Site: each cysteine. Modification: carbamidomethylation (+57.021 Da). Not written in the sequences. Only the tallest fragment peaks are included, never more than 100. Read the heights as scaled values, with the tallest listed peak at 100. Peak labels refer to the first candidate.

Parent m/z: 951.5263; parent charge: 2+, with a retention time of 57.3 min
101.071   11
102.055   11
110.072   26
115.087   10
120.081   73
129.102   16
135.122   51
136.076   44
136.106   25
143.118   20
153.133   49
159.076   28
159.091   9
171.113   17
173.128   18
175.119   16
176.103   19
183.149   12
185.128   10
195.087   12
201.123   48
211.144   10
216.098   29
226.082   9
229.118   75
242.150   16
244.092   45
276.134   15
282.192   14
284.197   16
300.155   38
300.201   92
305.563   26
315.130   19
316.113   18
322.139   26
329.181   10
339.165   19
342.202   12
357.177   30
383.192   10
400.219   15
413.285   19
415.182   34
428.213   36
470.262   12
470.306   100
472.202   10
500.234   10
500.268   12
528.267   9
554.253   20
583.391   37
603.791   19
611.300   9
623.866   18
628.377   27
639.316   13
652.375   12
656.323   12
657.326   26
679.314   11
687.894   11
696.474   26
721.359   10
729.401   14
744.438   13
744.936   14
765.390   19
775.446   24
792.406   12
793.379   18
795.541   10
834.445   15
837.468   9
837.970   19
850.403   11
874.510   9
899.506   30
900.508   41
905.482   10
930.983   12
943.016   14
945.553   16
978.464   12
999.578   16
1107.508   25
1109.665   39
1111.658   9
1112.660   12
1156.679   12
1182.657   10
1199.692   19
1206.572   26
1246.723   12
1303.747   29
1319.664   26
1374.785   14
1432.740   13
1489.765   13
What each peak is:
101.07,imm. Q
102.06,imm. E
110.07,imm. H
120.08,imm. F
135.12,y1-H2O
136.11,y1-NH3
143.12,internal-IG-CO
153.13,y1
171.11,internal-IG
185.13,internal-LA
195.09,internal-GH
201.12,a2
229.12,b2
242.15,internal-LAG
282.19,y2-H2O
284.20,internal-LIG
300.16,b3
300.20,y2
315.13,internal-GQE
316.11,internal-EAD
339.17,internal-QEV-H2O
342.20,internal-EVL
357.18,internal-QEV
413.29,y3
415.18,b4
470.26,internal-QEVL
470.31,y4
500.27,a5
528.27,b5
554.25,b11^2+
583.39,y5
603.79,b12^2+
623.87,y11^2+
652.38,y12^2+
656.32,b7
687.89,y13^2+
696.47,y6
744.44,y14^2+
744.94,y14^2+ isotope
765.39,a8
793.38,b8
795.54,y7
837.47,y16^2+
837.97,y16^2+ isotope
850.40,b9
943.02,parent-NH3^2+
978.46,b10
1107.51,b11
1109.67,y10
1206.57,b12
1246.72,y11
1303.75,y12
1319.66,b13
1374.79,y13
1432.74,b14
1489.77,b15
Sequence: VEADLAGHGQEVLIGLFK(+6), probability 99%
Elemental formula: C80[13C]6H138N22O26 | Calculated monoisotopic mass: 1901.0354 Da | Error: +1.4 ppm | Intensity explained: 64% | Organism: Mus musculus | Order not fixed by the main ion series: V1-E2

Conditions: Organism: Mus musculus. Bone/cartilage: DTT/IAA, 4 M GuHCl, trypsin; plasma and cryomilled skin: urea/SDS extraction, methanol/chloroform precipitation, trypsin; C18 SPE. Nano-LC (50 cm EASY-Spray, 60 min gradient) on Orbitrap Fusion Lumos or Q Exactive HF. Recorded for this sample: treatment: pulsed SILAC heavy lysine diet. Peptides were generated by digestion with trypsin. How were the ions fragmented? By HCD.